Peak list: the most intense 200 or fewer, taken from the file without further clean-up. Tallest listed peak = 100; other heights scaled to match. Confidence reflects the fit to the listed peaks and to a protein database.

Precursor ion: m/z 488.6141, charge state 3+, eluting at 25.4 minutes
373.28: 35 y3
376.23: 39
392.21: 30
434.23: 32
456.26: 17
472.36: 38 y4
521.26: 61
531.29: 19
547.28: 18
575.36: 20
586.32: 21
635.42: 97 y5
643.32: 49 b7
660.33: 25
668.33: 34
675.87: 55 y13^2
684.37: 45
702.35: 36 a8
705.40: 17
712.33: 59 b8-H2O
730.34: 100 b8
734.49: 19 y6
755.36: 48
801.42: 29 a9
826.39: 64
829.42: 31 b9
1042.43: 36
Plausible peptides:
#1 ISRGDGGSVYVLIK	fairly confident, 90%
Calculated mass: 1462.8144 Da; Matched intensity: 51%; Precursor neutral mass: 1462.820 Da

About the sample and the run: Sample origin: Arabidopsis thaliana. Strep-Tactin XT affinity purification, SDS-PAGE, 6 gel slices per lane, in-gel trypsin digestion, nanoLC C18 100 min gradient, Q Exactive data-dependent MS/MS. Recorded for this sample: material: rosette leaf, StrepTactin affinity eluate. The enzyme used for digestion was trypsin. The peptides were measured on Q Exactive.